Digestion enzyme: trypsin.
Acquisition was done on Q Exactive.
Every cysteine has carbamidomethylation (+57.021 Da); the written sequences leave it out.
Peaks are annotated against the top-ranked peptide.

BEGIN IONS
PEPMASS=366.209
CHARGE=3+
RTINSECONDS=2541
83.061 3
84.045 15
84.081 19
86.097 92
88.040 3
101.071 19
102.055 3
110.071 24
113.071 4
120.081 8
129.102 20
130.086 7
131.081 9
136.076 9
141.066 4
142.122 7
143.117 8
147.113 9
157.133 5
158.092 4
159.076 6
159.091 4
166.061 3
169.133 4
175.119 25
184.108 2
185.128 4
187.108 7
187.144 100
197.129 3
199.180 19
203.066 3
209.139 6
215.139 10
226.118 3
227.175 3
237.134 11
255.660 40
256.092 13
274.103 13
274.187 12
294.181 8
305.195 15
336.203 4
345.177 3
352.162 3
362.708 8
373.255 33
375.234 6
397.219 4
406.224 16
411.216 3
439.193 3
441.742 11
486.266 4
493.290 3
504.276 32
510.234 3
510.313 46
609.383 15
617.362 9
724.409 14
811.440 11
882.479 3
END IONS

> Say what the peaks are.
{"y1 +R": 175.119, "y2 +V": 274.187, "y3 +V": 373.255, "y4 +H": 510.313, "y4^2+": 255.660, "y5 +V": 609.383, "y5^2+": 305.195, "y6 +D": 724.409, "y6^2+": 362.708, "y7 +S": 811.440, "y7^2+": 406.224, "y8 +A": 882.479, "y8^2+": 441.742, "b2 +TL": 215.139, "y1-NH3": 158.092, "y4-NH3": 493.290, "y7-H2O^2+": 397.219, "b2-H2O": 197.129, "a2": 187.144, "AS-CO internal": 131.081, "AS-H2O internal": 141.066, "LA-CO internal": 157.133, "AS internal": 159.076, "LA internal": 185.128, "SD internal": 203.066, "VH-CO internal": 209.139, "VH internal": 237.134, "ASD-H2O internal": 256.092, "ASD internal": 274.103, "VHV internal": 336.203, "DVH internal": 352.162, "SDVH internal": 439.193, "L/I immonium": 86.097, "D immonium": 88.040, "H immonium": 110.071}

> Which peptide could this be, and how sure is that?
TLASDVHVVR
Estimated confidence: high

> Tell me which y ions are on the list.
y1, y2, y3, y4, y5, y6, y7 and y8.

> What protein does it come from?
Vacuolar protein sorting-associated protein 29 (MEDL_41034, A0A8S3TBR9), residues 51 to 60; it is shared, with other genes numbering 1.

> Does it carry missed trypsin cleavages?
The peptide contains none.

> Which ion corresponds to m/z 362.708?
The m/z 362.708 peak is y6^2+, meaning the last 6 residues (DVHVVR), charge 2+.